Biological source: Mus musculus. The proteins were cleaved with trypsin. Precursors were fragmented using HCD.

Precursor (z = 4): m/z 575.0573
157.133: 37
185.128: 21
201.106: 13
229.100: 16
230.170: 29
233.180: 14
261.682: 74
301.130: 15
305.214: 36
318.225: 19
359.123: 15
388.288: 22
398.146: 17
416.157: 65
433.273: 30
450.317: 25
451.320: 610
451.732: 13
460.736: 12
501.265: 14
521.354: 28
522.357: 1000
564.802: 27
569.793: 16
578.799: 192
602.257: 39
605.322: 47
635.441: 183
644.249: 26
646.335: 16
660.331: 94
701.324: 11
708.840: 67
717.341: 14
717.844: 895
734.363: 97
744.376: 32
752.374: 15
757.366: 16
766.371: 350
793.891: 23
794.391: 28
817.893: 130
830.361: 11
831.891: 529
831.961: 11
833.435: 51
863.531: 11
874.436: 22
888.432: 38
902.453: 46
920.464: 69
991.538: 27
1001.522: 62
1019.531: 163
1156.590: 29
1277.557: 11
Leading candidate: (+304.21)-QGDEVSVHYDPMIAK(+304.21) (0.99)
Chemical formula: C89[13C]14H163N21[15N]4O31S; Monoisotopic mass: 2296.2019 Da; Precursor error: -0.8 ppm; Matched intensity: 89%; Bond coverage: 13 of 14; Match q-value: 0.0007; From protein: Methylcrotonoyl-CoA carboxylase subunit alpha, mitochondrial (Mccc1, Q99MR8); Protein positions: 418-432; Protein's organism: Mus musculus; Order not fixed by the main ion series: G2-D3
Ions assigned: 522.357 (y2), 717.844 (b10^2), 451.320 (y1), 831.891 (b12^2), 766.371 (b11^2), 578.799 (b8^2), 635.441 (y3), 1019.531 (b7), 734.363 (b4), 660.331 (b9^2), 261.682 (y2^2), 920.464 (b6), 708.840 (b10-18^2), 416.157 (internal HYD), 1001.522 (b7-18), 833.435 (b5), 605.322 (b3), 902.453 (b6-18), 888.432 (b13^2), 157.133 (internal IA-28), 305.214 (intact tag), 433.273 (b1), 1156.590 (b8), 991.538 (a7), 185.128 (internal IA), 318.225 (y3^2), 569.793 (b8-18^2), 757.366 (b11-18^2), 229.100 (internal PM), 301.130 (internal HY), 717.341 (b4-17), 201.106 (internal PM-28), 863.531 (y5)